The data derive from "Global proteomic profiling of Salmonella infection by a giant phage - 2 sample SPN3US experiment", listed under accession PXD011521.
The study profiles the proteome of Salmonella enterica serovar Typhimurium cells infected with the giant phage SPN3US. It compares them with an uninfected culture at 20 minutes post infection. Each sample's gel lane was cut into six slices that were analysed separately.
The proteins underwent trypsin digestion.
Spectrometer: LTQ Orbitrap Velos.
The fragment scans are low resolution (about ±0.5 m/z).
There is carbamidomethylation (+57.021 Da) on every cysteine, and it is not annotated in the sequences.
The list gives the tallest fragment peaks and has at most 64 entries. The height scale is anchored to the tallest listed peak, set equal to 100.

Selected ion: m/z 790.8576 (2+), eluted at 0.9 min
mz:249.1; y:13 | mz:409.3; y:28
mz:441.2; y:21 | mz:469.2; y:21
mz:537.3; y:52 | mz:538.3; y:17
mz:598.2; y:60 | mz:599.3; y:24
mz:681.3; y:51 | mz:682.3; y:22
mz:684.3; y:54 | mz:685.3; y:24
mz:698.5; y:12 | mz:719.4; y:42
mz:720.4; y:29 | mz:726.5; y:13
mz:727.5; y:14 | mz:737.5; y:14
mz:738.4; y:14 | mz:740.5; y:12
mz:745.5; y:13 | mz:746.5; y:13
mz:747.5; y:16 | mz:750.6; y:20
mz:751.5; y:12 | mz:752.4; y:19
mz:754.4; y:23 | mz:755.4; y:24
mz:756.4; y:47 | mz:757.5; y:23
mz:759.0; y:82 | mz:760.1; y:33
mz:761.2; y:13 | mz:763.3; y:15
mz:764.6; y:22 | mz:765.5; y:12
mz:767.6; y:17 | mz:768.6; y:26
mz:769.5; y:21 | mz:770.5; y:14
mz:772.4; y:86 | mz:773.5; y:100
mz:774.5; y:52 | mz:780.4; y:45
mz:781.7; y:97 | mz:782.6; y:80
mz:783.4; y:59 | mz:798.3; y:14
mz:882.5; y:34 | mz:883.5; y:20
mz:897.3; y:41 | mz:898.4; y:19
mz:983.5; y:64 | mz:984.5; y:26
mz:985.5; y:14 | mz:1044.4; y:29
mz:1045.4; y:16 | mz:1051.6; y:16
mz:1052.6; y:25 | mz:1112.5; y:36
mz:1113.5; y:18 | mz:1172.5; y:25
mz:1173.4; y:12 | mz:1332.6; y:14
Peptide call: (-17.03)-QHGYETVVM(+15.99)GASFR
Confidence: confident, 99%
Next best: -
Mods: cyclisation to pyroglutamate on the N-terminus and oxidation on M9; Theoretical neutral mass: 1579.7089 Da; Precursor mass error: -5.2 ppm; Intensity explained: 48%; Measured neutral mass: 1579.701 Da; Order not fixed by the main ion series: Q1-H2, G3-Y4, G10-A11, S12-R14
Peak assignments: {"249.1": "b2", "409.3": "y3", "441.2": "a4", "469.2": "b4", "537.3": "y5", "538.3": "y5+i", "598.2": "b5", "599.3": "b5+i", "681.3": "b6-H2O", "684.3": "y6", "685.3": "y6+i", "780.4": "b7-H2O", "781.7": "p-H2O²⁺", "783.4": "y7", "798.3": "b7", "882.5": "y8", "883.5": "y8+i", "897.3": "b8", "898.4": "b8+i", "983.5": "y9", "984.5": "y9+i", "1044.4": "b9", "1045.4": "b9+i", "1112.5": "y10", "1113.5": "y10+i", "1172.5": "b11", "1173.4": "b11+i", "1332.6": "y12"}